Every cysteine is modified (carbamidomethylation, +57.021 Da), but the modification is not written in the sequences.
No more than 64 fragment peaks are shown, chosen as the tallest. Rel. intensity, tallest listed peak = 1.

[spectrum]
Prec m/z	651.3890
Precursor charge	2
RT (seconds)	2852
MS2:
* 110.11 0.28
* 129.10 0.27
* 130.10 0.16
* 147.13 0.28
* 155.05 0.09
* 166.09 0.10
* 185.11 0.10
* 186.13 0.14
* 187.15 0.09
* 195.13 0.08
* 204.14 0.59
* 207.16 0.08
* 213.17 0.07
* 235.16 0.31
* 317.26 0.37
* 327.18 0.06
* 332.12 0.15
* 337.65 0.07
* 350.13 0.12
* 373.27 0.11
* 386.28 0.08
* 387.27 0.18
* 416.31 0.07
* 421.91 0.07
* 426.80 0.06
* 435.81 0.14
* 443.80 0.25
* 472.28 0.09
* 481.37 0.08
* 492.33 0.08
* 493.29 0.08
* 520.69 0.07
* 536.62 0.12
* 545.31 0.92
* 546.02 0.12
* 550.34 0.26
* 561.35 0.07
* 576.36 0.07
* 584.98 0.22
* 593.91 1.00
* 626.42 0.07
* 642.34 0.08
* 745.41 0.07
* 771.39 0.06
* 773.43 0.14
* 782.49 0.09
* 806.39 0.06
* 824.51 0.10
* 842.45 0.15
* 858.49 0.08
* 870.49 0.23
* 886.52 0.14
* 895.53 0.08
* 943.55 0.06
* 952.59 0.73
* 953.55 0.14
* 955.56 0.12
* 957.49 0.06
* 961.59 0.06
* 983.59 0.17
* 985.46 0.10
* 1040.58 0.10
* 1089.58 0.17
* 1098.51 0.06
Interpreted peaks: [(593.91, "y11++"), (545.31, "y10++"), (952.59, "y9"), (204.14, "y2"), (317.26, "y3"), (147.13, "y1"), (110.11, "Imm-H"), (129.10, "y1-H2O"), (443.80, "b8++"), (387.27, "b7++"), (1089.58, "y10"), (332.12, "b3-H2O"), (186.13, "y2-H2O"), (773.43, "b7"), (886.52, "b8"), (953.55, "y9 13C"), (350.13, "b3"), (985.46, "b9"), (185.11, "a2"), (782.49, "y7"), (858.49, "a8"), (492.33, "a5"), (642.34, "precursor-H2O++"), (195.13, "b2-H2O"), (895.53, "y8"), (745.41, "a7"), (626.42, "y6"), (213.17, "b2"), (416.31, "y4"), (957.49, "a9")]
Best hit: DPHGIRPLVLGK
Probability correct: 0.99
PTMs: none; Chemical formula: C59H100N18O15; Calculated monoisotopic mass: 1300.7616 Da; Mass error: +1.5 ppm; Intensity explained: 65%; Bond coverage: 11 of 11; Neutral mass: 1300.763 Da; Residues whose order the peaks leave open: none

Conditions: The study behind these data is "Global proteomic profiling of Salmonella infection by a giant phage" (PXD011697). Species: Salmonella phage SPN3US. Sample details: material: cells; medium: M9CA medium with glucose. Protease for the digest: trypsin. Mass spectrometer used: Orbitrap Fusion Lumos. The fragment scans are low resolution (about ±0.5 m/z).